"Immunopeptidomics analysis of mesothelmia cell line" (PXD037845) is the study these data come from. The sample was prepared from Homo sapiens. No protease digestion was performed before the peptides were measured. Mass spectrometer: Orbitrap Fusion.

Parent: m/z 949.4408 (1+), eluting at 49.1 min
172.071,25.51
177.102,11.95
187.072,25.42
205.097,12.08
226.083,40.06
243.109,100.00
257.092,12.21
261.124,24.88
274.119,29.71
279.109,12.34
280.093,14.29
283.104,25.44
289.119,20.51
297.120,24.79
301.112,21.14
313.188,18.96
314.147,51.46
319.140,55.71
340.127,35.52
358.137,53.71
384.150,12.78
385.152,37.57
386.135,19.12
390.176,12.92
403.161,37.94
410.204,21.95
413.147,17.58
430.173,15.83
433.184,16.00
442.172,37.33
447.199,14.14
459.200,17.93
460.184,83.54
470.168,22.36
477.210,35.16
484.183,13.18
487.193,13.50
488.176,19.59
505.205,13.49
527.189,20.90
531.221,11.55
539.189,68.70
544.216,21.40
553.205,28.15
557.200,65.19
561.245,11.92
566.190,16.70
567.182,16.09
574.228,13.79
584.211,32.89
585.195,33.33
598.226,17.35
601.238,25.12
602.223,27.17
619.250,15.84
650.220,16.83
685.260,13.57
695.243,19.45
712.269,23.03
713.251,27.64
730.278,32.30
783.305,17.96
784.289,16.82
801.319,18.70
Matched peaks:
b2 +GE	187.072
b3 +N	301.112
b4 +G	358.137
b5 +F	505.205
b6 +N	619.250
y3-H2O	313.188
b4-H2O	340.127
b5-H2O	487.193
b5-NH3	488.176
b6-H2O	601.238
b6-NH3	602.223
b7-NH3	730.278
b8-NH3	801.319
a5	477.210
Candidate peptides:
1. GENGFNQAI: confident, 99%
Precursor error: +3.6 ppm | Organism: Homo sapiens | Neutral mass: 948.434 Da | Order taken from the database: G1-E2, Q7-I9